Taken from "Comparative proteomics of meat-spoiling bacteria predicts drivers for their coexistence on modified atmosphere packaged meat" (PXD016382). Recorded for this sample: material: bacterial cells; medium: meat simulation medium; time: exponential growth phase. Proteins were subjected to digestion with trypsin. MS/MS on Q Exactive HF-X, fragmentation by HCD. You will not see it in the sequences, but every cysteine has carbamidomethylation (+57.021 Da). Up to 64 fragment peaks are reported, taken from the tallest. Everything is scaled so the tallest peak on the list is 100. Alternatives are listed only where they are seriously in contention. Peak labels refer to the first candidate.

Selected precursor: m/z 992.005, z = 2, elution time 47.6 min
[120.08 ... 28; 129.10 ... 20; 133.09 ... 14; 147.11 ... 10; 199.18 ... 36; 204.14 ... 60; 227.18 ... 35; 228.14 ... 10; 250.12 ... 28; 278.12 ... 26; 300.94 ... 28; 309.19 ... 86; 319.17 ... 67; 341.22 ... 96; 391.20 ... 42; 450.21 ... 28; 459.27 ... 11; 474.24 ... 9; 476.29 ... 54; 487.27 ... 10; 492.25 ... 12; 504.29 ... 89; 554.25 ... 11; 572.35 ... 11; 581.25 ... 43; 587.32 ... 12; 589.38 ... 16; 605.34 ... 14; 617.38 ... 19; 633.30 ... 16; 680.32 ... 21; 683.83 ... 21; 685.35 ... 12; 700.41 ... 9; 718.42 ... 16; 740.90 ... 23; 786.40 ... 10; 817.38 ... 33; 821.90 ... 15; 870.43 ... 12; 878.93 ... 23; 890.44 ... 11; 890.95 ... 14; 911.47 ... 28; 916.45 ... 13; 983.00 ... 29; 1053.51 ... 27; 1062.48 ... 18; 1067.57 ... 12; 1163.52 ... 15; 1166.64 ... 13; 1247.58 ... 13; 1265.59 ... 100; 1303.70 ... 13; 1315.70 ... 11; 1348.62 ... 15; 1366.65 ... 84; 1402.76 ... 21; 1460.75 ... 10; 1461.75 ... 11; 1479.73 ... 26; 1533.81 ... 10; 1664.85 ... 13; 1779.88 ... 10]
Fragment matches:
- y1-18, 129.10
- y1, 147.11
- a2, 199.18
- y2, 204.14
- b2, 227.18
- internal LN, 228.14
- internal NY-28, 250.12
- internal NY, 278.12
- y3, 319.17
- b3, 341.22
- internal LNY, 391.20
- y4, 450.21
- a4, 476.29
- b4-17, 487.27
- internal NYIT, 492.25
- b4, 504.29
- y5, 581.25
- a5, 589.38
- b5, 617.38
- y11^2, 633.30
- y6, 680.32
- y12^2, 683.83
- internal PDHVHV, 685.35
- b6-18, 700.41
- b6, 718.42
- y7, 817.38
- y14^2, 821.90
- y15^2, 878.93
- b15^2, 890.44
- b15^2 iso1, 890.95
- y8, 916.45
- precursor-18^2, 983.00
- y9, 1053.51
- b9, 1067.57
- b10, 1166.64
- y11-18, 1247.58
- y11, 1265.59
- b11, 1303.70
- y12-18, 1348.62
- y12, 1366.65
- b12, 1402.76
- y13, 1479.73
- b13, 1533.81
- b14, 1664.85
- b15, 1779.88
Leading candidate: LLNYITPDHVHVMMN[Deamidated]GK
Reliability: 0.99
Alternative assignments: nothing close
Mods: deamidation on N15
Molecular formula: C88H139N23O25S2
Calculated monoisotopic mass: 1981.9754 Da
Share of listed intensity explained: 78%
Bond coverage: 14 of 16
Protein: Fe-S cluster assembly ATPase SufC (sufC, A0A291KH10)
Precursor neutral mass: 1981.995 Da
Residues the ladder does not order: P7-D8